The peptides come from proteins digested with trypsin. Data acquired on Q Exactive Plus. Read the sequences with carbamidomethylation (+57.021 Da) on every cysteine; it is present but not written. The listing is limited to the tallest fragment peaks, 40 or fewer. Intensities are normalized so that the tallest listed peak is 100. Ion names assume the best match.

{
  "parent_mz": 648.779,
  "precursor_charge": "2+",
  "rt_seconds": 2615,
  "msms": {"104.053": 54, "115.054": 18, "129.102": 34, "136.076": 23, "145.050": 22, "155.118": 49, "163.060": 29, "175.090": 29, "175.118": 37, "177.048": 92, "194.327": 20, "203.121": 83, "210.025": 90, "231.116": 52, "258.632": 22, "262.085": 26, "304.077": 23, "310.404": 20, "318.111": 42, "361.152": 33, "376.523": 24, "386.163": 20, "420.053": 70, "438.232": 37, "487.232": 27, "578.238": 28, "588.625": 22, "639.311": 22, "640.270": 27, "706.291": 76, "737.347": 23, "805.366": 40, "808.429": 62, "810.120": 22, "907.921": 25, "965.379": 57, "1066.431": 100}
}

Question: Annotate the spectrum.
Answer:
y1	175.118
y4	578.238
y5	706.291
y6	805.366
y7	965.379
y8	1066.431
b2	231.116
a2	203.121
precursor-NH3²⁺	640.270
internal TCV	361.152
immonium M	104.053

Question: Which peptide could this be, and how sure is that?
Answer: VMTCVQQCDR (near certain, 99%)